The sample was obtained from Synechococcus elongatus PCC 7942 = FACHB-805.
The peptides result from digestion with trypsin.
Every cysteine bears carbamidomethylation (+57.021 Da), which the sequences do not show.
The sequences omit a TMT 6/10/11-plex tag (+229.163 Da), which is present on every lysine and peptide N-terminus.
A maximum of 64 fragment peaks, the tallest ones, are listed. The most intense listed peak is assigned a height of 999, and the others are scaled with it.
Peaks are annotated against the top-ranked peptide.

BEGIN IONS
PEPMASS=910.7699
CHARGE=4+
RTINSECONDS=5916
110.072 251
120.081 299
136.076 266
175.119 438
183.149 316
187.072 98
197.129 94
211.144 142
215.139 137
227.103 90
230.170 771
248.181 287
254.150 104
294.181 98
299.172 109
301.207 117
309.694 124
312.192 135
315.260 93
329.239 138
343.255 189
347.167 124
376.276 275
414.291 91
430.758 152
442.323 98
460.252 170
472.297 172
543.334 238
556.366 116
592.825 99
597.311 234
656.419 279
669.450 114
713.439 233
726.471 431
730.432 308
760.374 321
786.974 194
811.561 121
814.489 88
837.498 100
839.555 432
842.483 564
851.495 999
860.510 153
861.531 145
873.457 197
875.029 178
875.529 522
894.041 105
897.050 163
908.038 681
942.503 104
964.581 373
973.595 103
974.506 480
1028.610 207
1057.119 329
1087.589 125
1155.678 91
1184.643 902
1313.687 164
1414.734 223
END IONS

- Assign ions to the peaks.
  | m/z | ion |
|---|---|
| 175.12 | y1 |
| 347.17 | y3 |
| 460.25 | y4 |
| 597.31 | y5 |
| 760.37 | y6 |
| 873.46 | y7 |
| 974.51 | y8 |
| 1087.59 | y9 |
| 1184.64 | y10 |
| 592.83 | y10^2+ |
| 1313.69 | y11 |
| 1414.73 | y12 |
| 343.26 | b1 |
| 472.30 | b2 |
| 543.33 | b3 |
| 656.42 | b4 |
| 713.44 | b5 |
| 842.48 | b6 |
| 730.43 | b9^2+ |
| 786.97 | b10^2+ |
| 851.50 | b11^2+ |
| 908.04 | b12^2+ |
| 964.58 | b13^2+ |
| 1028.61 | b14^2+ |
| 1057.12 | b15^2+ |
| 1155.68 | b17-NH3^2+ |
| 315.26 | a1 |
| 814.49 | a6 |
| 183.15 | internal-PI-CO |
| 187.07 | internal-GE |
| 197.13 | internal-LT-H2O |
| 211.14 | internal-PI |
| 215.14 | internal-LT |
| 227.10 | internal-EP |
| 294.18 | internal-PIT-H2O |
| 299.17 | internal-LQG |
| 312.19 | internal-PIT |
| 860.51 | internal-PYKLE |
| 973.60 | internal-PYKLEI |
| 110.07 | H immonium |
| 136.08 | Y immonium |
| 230.17 | cleaved tag |

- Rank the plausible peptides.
  IEALGEPYKLEILQGLTEPITLYHLGDR
Match confidence: 99%
Not ruled out: -

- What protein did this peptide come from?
  Threonine--tRNA ligase (thrS, Q31JY3), residues 102 to 129; it is shared, with other genes numbering 1.

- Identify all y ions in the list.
  y1, y3, y4, y5, y6, y7, y8, y9, y10, y11 and y12.

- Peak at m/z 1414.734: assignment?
  The m/z 1414.734 peak is y12, meaning the last 12 residues (TEPITLYHLGDR), charge 1+.

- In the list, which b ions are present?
  b1, b2, b3, b4, b5, b6, b9, b10, b11, b12, b13, b14 and b15.